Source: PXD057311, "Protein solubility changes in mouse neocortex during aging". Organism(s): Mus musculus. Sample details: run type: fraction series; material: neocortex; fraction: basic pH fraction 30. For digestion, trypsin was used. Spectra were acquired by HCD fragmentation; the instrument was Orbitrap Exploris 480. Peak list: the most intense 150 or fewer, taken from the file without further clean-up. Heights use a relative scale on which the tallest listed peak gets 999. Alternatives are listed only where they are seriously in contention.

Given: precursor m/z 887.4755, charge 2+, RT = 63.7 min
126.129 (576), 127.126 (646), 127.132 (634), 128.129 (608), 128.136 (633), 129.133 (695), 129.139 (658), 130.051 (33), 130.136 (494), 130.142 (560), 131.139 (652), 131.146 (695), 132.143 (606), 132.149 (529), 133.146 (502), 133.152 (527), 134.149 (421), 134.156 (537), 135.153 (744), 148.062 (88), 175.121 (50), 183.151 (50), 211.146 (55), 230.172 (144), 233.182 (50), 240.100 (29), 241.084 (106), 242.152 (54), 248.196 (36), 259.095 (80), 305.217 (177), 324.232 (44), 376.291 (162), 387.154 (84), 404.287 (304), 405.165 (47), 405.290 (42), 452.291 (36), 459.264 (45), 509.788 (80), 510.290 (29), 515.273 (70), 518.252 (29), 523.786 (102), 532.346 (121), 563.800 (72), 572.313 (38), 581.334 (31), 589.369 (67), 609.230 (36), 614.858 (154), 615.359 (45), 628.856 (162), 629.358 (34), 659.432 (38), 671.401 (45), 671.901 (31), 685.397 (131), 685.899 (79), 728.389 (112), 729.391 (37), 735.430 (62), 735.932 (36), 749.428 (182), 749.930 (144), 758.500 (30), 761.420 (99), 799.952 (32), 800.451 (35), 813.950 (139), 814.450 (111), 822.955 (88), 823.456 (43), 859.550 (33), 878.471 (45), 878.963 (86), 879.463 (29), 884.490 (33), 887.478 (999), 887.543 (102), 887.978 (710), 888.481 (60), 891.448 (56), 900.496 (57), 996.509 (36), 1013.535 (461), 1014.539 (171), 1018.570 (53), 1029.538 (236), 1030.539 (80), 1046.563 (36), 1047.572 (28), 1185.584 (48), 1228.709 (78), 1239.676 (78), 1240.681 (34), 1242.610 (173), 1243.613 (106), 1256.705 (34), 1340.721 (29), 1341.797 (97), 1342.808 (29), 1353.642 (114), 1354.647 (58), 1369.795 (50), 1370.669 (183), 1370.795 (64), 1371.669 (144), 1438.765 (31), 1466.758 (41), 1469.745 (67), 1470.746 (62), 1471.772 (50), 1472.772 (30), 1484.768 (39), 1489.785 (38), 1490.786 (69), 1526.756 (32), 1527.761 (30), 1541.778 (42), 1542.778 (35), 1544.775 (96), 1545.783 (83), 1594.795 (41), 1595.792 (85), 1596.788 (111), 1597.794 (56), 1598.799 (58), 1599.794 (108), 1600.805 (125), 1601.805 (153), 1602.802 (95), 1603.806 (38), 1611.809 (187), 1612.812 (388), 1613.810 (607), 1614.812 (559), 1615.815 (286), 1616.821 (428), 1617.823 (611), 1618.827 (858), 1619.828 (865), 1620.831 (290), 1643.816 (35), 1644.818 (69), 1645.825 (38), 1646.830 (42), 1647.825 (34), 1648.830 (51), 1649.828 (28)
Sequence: [TMTpro]-VQGGDREPLLQEE, very strong, 99%
Modifications: a TMTpro tag on the N-terminus
Formula: C69[13C]7H125N19[15N]2O27
Calculated monoisotopic mass: 1772.9229 Da
Explained intensity: 68%
Backbone bonds with an ion: 11 of 12
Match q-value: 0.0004
Taxon: Mus musculus
Observed mass: 1772.936 Da
Marked peaks:
tag reporter 126.129
tag reporter 127.126
tag reporter 127.132
tag reporter 128.129
tag reporter 128.136
tag reporter 129.133
tag reporter 129.139
y1-H2O 130.051
tag reporter 130.136
tag reporter 130.142
tag reporter 131.139
tag reporter 131.146
tag reporter 132.143
tag reporter 132.149
tag reporter 133.146
tag reporter 133.152
tag reporter 134.149
tag reporter 134.156
tag reporter 135.153
y1 148.062
y2-H2O 259.095
intact tag 305.217
PLL internal 324.232
a1 376.291
y3-H2O 387.154
b1 404.287
y3 405.165
b1 isotope 405.290
PLLQ internal 452.291
b6++ 459.264
b7-NH3++ 515.273
y4 518.252
b7++ 523.786
b2 532.346
b8-NH3++ 563.800
b8++ 572.313
PLLQE internal 581.334
b3 589.369
b9++ 628.856
b9++ isotope 629.358
b10++ 685.397
b10++ isotope 685.899
y6 728.389
y6 isotope 729.391
b11++ 749.428
b11++ isotope 749.930
b5 761.420
b12++ 813.950
b12++ isotope 814.450
precursor-H2O++ 878.471
precursor-NH3++ 878.963
precursor-NH3++ isotope 879.463
precursor++ 887.478
precursor++ isotope 887.978
precursor++ 2nd isotope 888.481
b6-NH3 900.496
y8-NH3 996.509
y8 1013.535
y8 isotope 1014.539
a7 1018.570
b7-NH3 1029.538
b7-NH3 isotope 1030.539
b7 1046.563
b7 isotope 1047.572
y10 1185.584
a9 1228.709
b9-NH3 1239.676
b9-NH3 isotope 1240.681
y11 1242.610
y11 isotope 1243.613
b9 1256.705
a10 1341.797
a10 isotope 1342.808
y12-NH3 1353.642
y12-NH3 isotope 1354.647
b10 1369.795
y12 1370.669
b10 isotope 1370.795
y12 isotope 1371.669